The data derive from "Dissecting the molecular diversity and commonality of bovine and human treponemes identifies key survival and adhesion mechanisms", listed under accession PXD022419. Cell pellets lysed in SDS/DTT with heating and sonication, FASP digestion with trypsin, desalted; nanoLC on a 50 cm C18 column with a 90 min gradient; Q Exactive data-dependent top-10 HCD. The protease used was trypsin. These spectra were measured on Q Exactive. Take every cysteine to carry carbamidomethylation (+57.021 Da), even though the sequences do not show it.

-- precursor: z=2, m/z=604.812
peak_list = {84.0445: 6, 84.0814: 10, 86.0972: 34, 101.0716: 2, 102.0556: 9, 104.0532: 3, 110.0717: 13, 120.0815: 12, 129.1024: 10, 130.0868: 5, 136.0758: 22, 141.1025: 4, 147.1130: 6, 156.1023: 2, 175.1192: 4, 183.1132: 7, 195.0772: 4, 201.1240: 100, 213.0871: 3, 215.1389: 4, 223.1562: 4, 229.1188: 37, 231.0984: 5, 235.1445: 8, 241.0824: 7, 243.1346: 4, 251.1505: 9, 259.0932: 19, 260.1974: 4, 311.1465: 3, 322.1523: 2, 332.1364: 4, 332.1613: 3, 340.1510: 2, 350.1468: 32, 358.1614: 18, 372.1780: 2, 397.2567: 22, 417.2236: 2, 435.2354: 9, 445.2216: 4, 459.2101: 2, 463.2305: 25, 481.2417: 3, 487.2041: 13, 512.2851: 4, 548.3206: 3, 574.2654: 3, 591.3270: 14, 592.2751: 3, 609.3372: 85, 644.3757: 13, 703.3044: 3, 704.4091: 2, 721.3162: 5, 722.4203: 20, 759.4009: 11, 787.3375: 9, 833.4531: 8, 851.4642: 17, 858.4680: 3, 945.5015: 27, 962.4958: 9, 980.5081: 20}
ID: DLEEIPDHIK (prob. 0.99)
Mods: none
Chemical formula: C53H85N13O19
Explained intensity: 77%
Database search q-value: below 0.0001
What each peak is: 147.11 y1, 260.20 y2, 397.26 y3, 512.29 y4, 609.34 y5, 722.42 y6, 851.46 y7, 980.51 y8, 229.12 b2, 358.16 b3, 487.20 b4, 129.10 y1-H2O, 130.09 y1-NH3, 591.33 y5-H2O, 704.41 y6-H2O, 833.45 y7-H2O, 962.50 y8-H2O, 340.15 b3-H2O, 201.12 a2, 459.21 a4, 213.09 int(PD), 215.14 int(LE-CO), 223.16 int(HI-CO), 231.10 int(EE-CO), 241.08 int(EE-H2O), 243.13 int(LE), 251.15 int(HI), 259.09 int(EE), 350.15 int(PDH), 372.18 int(LEE), 463.23 int(IPDH), 84.04 imm E-H2O, 84.08 imm K-NH3, 86.10 imm L/I, 102.06 imm E, 110.07 imm H